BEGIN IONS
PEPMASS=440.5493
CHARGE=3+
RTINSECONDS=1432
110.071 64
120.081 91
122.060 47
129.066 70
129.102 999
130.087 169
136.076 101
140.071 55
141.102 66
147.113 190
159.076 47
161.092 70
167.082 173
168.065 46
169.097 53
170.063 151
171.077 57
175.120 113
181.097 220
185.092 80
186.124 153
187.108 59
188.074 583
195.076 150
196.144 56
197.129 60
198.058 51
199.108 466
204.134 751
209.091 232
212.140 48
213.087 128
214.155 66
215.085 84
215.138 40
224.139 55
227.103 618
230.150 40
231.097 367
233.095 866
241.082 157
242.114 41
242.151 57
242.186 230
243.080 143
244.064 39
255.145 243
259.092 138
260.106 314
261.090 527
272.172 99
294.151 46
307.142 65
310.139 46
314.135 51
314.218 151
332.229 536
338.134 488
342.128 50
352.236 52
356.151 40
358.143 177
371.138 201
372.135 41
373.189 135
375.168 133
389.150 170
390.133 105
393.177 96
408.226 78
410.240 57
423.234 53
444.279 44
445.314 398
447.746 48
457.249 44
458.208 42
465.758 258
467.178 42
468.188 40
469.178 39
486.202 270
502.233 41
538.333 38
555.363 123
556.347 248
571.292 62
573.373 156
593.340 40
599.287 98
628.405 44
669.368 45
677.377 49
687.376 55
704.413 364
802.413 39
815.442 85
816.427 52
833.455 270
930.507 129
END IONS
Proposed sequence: MEEPEMQLKGK
Confidence in the match: 0.99
Monoisotopic mass: 1318.6261 Da
Error: -0.0 ppm
Matched intensity: 50%
Bonds covered: 9 of 10
Observed mass: 1318.626 Da
Peak labels: 129.102 y1-H2O, 130.087 y1-NH3, 147.113 y1, 186.124 y2-H2O, 187.108 y2-NH3, 204.134 y2, 233.095 a2, 243.080 b2-H2O, 261.090 b2, 314.218 y3-H2O, 332.229 y3, 358.143 internal-PEM, 371.138 internal-EMQ-H2O, 373.189 internal-MQL, 389.150 internal-EMQ, 390.133 b3, 408.226 y7-H2O^2, 445.314 y4, 457.249 y8-NH3^2, 465.758 y8^2, 469.178 b4-H2O, 486.202 internal-PEMQ, 502.233 internal-EMQL, 556.347 y5-NH3, 573.373 y5, 599.287 internal-PEMQL, 704.413 y6, 815.442 y7-H2O, 816.427 y7-NH3, 833.455 y7, 930.507 y8

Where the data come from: Sample conditions: run type: standard. MS/MS fragmentation: HCD. The peptides are synthetic standards.